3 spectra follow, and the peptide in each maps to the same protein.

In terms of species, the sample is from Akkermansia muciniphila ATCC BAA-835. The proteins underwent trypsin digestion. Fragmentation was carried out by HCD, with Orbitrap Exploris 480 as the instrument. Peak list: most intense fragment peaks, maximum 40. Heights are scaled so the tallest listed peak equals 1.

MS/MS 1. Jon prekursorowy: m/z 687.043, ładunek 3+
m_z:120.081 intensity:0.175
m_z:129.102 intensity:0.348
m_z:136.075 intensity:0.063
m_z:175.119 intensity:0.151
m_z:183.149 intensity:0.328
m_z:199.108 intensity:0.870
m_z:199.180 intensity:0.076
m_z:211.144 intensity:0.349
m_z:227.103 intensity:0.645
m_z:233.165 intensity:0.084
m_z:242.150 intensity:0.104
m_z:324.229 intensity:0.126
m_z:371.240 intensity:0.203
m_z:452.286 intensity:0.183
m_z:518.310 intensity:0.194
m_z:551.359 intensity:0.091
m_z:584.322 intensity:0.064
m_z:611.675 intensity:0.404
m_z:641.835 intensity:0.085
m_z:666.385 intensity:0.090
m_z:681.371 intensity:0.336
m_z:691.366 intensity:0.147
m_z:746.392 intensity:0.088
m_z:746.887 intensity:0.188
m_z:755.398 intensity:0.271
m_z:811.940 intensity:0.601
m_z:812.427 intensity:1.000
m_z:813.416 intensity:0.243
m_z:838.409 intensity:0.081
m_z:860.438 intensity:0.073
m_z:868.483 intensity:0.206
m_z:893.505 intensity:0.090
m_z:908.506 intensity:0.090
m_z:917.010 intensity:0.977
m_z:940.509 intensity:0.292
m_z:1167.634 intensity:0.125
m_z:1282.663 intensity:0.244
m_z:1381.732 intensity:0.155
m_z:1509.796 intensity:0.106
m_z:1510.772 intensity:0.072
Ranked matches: {"PEPLLQVDNLKMYFPVR": "99%"}
Fragment annotation: 917.010 (y15++); 199.108 (a2); 227.103 (b2); 811.940 (y13++); 611.675 (y15+++); 211.144 (internal PL); 681.371 (y5); 183.149 (internal PL-CO); 940.509 (y7); 755.398 (y12++); 1282.663 (y10); 868.483 (y14++); 371.240 (y3); 518.310 (y4); 746.887 (y12-NH3++); 452.286 (internal PLLQ); 120.081 (immonium F); 1381.732 (y11); 175.119 (y1); 691.366 (y11++); 324.229 (internal PLL); 1167.634 (y9); 1509.796 (y12); 242.150 (internal LQ); 551.359 (internal PLLQV); 666.385 (internal PLLQVD); 746.392 (y12-H2O++); 641.835 (y10++); 584.322 (y9++); 136.075 (immonium Y)

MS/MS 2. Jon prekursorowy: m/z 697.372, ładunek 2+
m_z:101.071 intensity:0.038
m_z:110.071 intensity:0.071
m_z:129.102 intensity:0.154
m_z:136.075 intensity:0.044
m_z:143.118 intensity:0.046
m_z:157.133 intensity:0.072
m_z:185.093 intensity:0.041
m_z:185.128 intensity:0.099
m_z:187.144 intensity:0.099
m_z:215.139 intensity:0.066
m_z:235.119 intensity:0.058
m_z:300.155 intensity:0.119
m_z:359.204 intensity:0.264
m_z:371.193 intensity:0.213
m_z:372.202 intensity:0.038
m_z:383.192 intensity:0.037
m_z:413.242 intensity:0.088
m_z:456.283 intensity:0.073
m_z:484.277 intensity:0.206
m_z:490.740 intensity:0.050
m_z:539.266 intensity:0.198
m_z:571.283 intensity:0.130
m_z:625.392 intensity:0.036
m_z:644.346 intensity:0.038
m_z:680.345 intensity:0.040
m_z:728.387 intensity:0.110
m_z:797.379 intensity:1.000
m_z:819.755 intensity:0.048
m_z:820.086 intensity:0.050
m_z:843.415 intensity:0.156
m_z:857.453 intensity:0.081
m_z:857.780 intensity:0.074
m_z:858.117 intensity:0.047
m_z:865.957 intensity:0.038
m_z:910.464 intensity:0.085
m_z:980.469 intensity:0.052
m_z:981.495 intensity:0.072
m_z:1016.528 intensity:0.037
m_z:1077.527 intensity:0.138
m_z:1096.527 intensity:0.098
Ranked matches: {"ALLDAIPEPDPSR": "99%"}
Fragment annotation: 797.379 (y7); 359.204 (y3); 484.277 (b5); 571.283 (y5); 300.155 (internal LDA); 185.128 (b2); 1096.527 (y10); 413.242 (b4); 910.464 (y8); 456.283 (a5); 981.495 (y9); 157.133 (a2); 185.093 (internal PS)

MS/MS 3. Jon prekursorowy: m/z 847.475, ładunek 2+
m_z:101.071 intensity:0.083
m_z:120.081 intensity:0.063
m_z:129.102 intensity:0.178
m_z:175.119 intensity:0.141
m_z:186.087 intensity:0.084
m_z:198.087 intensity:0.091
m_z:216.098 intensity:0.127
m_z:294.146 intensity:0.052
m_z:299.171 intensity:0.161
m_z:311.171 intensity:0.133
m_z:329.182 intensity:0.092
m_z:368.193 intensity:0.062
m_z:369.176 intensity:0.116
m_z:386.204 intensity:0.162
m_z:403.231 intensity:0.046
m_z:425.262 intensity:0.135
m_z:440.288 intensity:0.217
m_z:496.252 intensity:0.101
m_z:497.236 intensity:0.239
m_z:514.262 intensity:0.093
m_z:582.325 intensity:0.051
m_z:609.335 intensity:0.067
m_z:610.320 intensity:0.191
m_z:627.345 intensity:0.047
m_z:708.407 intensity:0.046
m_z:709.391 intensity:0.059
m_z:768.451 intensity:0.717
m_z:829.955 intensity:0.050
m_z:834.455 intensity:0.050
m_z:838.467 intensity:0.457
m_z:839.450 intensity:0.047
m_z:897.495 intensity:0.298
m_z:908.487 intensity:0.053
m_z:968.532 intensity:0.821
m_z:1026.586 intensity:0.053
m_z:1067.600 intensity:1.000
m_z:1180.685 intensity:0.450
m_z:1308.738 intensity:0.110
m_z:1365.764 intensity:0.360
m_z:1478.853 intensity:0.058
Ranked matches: {"QSIGQIVAEPFVIHR": "99%"}
Fragment annotation: 1067.600 (y9); 968.532 (y8); 768.451 (y6); 838.467 (prec-H2O++); 1180.685 (y10); 1365.764 (y12); 897.495 (y7); 497.236 (b5-NH3); 610.320 (b6-NH3); 386.204 (b4); 299.171 (internal IGQ); 175.119 (y1); 425.262 (y3); 311.171 (b3-H2O); 216.098 (b2); 369.176 (b4-NH3); 1308.738 (y11); 496.252 (b5-H2O); 514.262 (b5); 329.182 (b3); 198.087 (b2-H2O); 186.087 (internal GQ); 101.071 (a1); 609.335 (b6-H2O); 120.081 (immonium F); 368.193 (b4-H2O); 709.391 (b7-NH3); 1478.853 (y13); 908.487 (b9-H2O); 627.345 (b6); 708.407 (b7-H2O)

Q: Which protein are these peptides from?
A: Oligopeptide/dipeptide ABC transporter, ATPase subunit (Amuc_1851, B2UN54).

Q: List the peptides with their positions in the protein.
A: PEPLLQVDNLKMYFPVR (2-18), QSIGQIVAEPFVIHR (110-124), ALLDAIPEPDPSR (254-266).

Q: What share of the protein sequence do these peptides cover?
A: They cover 45 of 335 residues (13%).